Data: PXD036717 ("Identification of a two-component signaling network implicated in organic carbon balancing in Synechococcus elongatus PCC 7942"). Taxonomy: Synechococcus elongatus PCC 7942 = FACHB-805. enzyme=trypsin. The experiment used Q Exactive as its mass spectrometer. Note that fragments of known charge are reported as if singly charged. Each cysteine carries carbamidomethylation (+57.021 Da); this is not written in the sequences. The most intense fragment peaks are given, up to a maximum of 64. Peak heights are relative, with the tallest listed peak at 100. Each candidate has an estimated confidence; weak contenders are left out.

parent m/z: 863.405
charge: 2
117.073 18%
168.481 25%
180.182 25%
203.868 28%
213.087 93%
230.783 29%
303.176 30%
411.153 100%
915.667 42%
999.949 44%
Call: (pyro)-QSPDIAQGVDTAQEQR [60%]
Observed mass: 1724.795 Da
Explained peaks: y2 at 303.18 | b4 at 411.15